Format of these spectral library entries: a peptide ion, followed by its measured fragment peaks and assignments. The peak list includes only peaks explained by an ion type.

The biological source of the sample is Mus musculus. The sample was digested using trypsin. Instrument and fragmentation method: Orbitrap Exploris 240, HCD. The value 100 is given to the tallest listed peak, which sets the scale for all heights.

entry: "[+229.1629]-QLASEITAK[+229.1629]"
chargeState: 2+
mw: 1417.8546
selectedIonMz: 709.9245
mz: [230.1664, 358.2232, 758.4116, 376.2698, 548.3520, 471.3057, 542.3420, 871.4946, 877.5034, 447.3059, 948.5398, 1061.6278, 330.2289, 661.4354, 629.3729, 730.4177, 972.5389, 790.4720, 443.3128, 701.4131, 843.5041, 1043.5837]
rel_int: [100, 48, 43, 35, 31, 30, 25, 24, 22, 22, 22, 21, 20, 16, 14, 12, 12, 10, 10, 9, 8, 7]
label: ["tag ion", "b1", "b5", "y1", "y3", "b2", "b3", "b6", "y6", "y2", "y7", "y8", "a1", "y4", "b4", "a5", "b7", "y5", "a2", "parent-NH3++", "a6", "b8"]
Reliability: 99%

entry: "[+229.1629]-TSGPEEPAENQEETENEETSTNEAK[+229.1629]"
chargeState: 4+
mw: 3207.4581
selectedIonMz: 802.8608
mz: [830.3951, 447.3060, 701.3551, 376.2699, 690.3870, 475.2643, 576.3469, 673.3607, 878.4635, 998.4827, 791.4330, 1127.5227, 979.5095, 244.0890, 226.0788, 230.1664, 298.1351, 169.0947, 812.3856, 141.1003, 1108.5500, 418.2435, 231.0940, 216.0946, 558.3365, 412.1764, 355.1194, 243.1050, 970.4874, 373.1299, 1241.5640, 927.4464, 213.0837, 331.2126, 540.2326, 861.4379]
rel_int: [100, 44, 42, 29, 26, 24, 23, 16, 16, 15, 14, 14, 12, 11, 10, 10, 10, 10, 6, 6, 6, 5, 5, 5, 5, 5, 5, 5, 5, 5, 5, 4, 4, 4, 4, 4]
label: ["b6", "y2", "b5", "y1", "y4", "b3", "y3", "y4-NH3", "y6", "b8", "y5", "b9", "y7", "internal EN", "internal EN-H2O", "tag ion", "internal EPA", "internal PA", "b6-H2O", "internal PA-CO", "y8", "b2", "internal ET", "internal TN", "y3-H2O", "internal PAEN", "internal ENE-H2O", "internal NQ", "a8", "internal ENE", "b10", "b7", "internal ET-H2O", "b1", "internal PAENQ", "y6-NH3"]
Reliability: 99%

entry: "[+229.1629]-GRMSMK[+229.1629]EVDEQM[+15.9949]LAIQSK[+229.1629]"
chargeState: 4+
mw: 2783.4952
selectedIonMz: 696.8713
mz: [591.3566, 463.3007, 583.9637, 704.4386, 230.1666, 633.3087, 498.2639, 875.4404, 376.2697, 746.8920, 632.9753, 775.4731, 574.3298, 541.2780, 811.4146, 948.9584, 566.8149]
rel_int: [100, 85, 81, 60, 54, 54, 53, 52, 47, 46, 42, 38, 28, 25, 25, 17, 11]
label: ["y3", "y2", "b11+++", "y4", "tag ion", "b12+++ iso1", "b9+++", "b11++", "y1", "b9++", "b12+++", "y5", "b3", "b10+++", "b10++", "b12++", "b6-NH3++"]
Reliability: 99%

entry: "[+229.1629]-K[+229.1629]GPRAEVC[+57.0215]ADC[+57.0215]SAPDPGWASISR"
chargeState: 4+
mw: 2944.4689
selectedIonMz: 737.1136
mz: [873.4424, 771.9139, 514.9459, 776.3918, 1085.5189, 533.2959, 886.4379, 213.0837, 437.2261, 678.8836, 895.4441, 133.0412, 452.9256, 719.3712, 159.0894, 851.9283, 714.4013, 462.2600, 549.3370, 185.0893, 598.8707, 988.4672, 341.1557, 856.4191, 175.1164, 930.9613, 855.4329, 155.0793]
rel_int: [100, 58, 39, 19, 16, 16, 13, 12, 10, 10, 10, 10, 10, 10, 9, 8, 8, 8, 7, 7, 6, 5, 5, 5, 5, 5, 4, 4]
label: ["y8", "b10++", "b10+++", "y7", "y10", "y5", "b12-H2O++", "internal PD", "y8++", "b8++", "b12++", "Imm-C(cam)", "b8+++", "y6", "Imm-W", "b11++", "b9++", "y4", "b6++", "internal PD-CO", "b7++", "y9", "internal PGW", "y8-NH3", "y1", "b13++", "y8-H2O", "internal GP"]
Reliability: 99%